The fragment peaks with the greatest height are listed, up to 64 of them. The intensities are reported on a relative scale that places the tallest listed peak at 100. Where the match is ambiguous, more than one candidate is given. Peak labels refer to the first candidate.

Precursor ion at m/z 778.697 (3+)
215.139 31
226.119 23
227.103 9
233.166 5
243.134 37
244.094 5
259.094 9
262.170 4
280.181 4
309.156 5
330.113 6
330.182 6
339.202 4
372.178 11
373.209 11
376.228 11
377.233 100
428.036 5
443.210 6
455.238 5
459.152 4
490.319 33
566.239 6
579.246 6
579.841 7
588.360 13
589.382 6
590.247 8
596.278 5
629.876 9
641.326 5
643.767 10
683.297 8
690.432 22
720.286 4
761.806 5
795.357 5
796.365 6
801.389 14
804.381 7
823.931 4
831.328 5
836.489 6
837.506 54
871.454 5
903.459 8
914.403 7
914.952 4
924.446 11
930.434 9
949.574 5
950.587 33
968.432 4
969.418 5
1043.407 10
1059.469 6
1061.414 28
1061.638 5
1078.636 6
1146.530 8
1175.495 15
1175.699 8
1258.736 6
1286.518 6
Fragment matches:
377.233 → y3
837.506 → y7
243.134 → b2
490.319 → y4
950.587 → y8
215.139 → a2
1061.414 → b10-H3PO4
226.119 → internal-PQ
690.432 → y6
588.360 → y10²⁺
372.178 → b3
629.876 → y11-H3PO4²⁺
227.103 → internal-PE
259.094 → internal-EE
1175.699 → y10
590.247 → b5
579.841 → y10-NH3²⁺
1286.518 → b12-H3PO4
443.210 → b4
589.382 → y5
1258.736 → y11-H3PO4
1078.636 → y9
1061.638 → y9-NH3
831.328 → b8-H2O
280.181 → y2
823.931 → y15-H3PO4²⁺
339.202 → internal-PQL
262.170 → y2-H2O
Match: IEEAM(+15.99)DGSET(+79.97)PQLFTVLPEK(+4.03) (prob. 85%) or IEEAM(+15.99)DGS(+79.97)ETPQLFTVLPEK(+4.03) (prob. 15%)
The doubt is over which residue is modified.
Modifications: oxidation on M5, phosphorylation on T10 and a SILAC label on K20
Elemental formula: C98H153[2H]4N22O39PS
Calculated mass: 2333.0688 Da
Protein: Splicing factor 3B subunit 2 (SF3B2, Q13435)
Position in protein: 771-790
Taxon: Homo sapiens
Observed mass: 2333.069 Da

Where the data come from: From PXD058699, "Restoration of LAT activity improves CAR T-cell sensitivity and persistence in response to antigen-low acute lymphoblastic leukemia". Species: Homo sapiens. Proteins were digested with trypsin. These spectra were measured on Q Exactive HF-X. These are deconvoluted peaks, so an ion of higher charge, the precursor included, can appear at its 1+ m/z.